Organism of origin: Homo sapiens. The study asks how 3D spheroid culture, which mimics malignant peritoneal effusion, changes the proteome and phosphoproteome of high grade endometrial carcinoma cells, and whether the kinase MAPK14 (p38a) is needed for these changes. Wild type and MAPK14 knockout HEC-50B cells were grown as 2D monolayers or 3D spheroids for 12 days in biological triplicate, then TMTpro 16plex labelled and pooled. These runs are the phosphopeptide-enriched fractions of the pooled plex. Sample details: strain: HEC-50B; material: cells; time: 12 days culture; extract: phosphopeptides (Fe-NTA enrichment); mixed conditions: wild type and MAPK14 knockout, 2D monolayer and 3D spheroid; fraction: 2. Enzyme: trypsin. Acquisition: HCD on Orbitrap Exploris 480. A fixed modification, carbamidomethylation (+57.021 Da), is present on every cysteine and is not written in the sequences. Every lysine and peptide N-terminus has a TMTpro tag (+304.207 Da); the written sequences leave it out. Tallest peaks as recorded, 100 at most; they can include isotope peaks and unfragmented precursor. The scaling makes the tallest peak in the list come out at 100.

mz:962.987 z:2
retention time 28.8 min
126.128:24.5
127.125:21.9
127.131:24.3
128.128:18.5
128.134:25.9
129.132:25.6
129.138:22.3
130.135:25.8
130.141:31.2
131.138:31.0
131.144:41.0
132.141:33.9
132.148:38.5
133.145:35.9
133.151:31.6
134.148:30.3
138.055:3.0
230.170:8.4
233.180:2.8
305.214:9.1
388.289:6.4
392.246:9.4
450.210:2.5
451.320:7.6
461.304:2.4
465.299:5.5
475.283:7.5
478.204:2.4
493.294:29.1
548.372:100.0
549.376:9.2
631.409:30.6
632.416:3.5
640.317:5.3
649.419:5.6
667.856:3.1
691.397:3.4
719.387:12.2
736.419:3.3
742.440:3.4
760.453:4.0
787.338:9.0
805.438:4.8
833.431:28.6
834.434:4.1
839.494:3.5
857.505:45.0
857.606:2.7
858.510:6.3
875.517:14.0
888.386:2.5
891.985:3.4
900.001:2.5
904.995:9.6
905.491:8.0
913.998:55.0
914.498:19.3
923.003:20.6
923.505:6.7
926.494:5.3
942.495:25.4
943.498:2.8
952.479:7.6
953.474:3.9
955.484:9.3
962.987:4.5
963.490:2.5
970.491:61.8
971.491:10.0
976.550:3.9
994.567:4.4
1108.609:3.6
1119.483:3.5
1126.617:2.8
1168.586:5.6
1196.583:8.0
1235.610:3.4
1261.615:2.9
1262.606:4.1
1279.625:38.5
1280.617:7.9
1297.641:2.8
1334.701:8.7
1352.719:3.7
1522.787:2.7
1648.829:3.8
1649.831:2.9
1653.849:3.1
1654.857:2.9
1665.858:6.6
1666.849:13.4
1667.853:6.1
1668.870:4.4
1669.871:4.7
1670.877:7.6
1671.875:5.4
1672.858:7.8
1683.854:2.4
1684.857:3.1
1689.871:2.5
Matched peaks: [(451.32, "y1 +K"), (548.37, "y2 +P"), (955.48, "y5 +PET(+79.97)"), (392.25, "b1 +S"), (493.29, "b2 +T"), (719.39, "b4 +PE"), (833.43, "b5 +N"), (970.49, "b6 +H"), (1196.58, "b8 +PE"), (631.41, "y3-H3PO4"), (760.45, "y4-H3PO4"), (857.51, "y5-H3PO4"), (994.57, "y6-H3PO4"), (1108.61, "y7-H3PO4"), (1334.70, "y9-H3PO4"), (667.86, "y9-H3PO4++"), (475.28, "b2-H2O"), (952.48, "b6-H2O"), (1279.63, "b9-H3PO4"), (640.32, "b9-H3PO4++"), (465.30, "a2"), (691.40, "a4"), (805.44, "a5"), (942.50, "a6"), (1168.59, "a8"), (914.00, "precursor-H3PO4++"), (962.99, "precursor++"), (478.20, "int PENH"), (305.21, "whole tag"), (126.13, "reporter"), (127.13, "reporter"), (127.13, "reporter"), (128.13, "reporter"), (128.13, "reporter"), (129.13, "reporter"), (129.14, "reporter"), (130.14, "reporter"), (130.14, "reporter"), (131.14, "reporter"), (131.14, "reporter"), (132.14, "reporter"), (132.15, "reporter"), (133.15, "reporter"), (133.15, "reporter"), (134.15, "reporter"), (549.38, "y2 isotope"), (632.42, "y3-H3PO4 isotope"), (834.43, "b5 isotope"), (858.51, "y5-H3PO4 isotope"), (914.50, "precursor-H3PO4++ isotope"), (943.50, "a6 isotope"), (953.47, "b6-H2O isotope"), (963.49, "precursor++ isotope"), (971.49, "b6 isotope")]
Match: STPENHPET(+79.97)PK
Assignment confidence: secure, 99%
Modifications: phosphorylation on T9
Molecular formula: C68[13C]14H132N17[15N]4O29P
Theoretical neutral mass: 1923.9589 Da
Protein match: Nipped-B-like protein (NIPBL, Q6KC79)
Order not shown by the fragments: P3-E4, P7-E8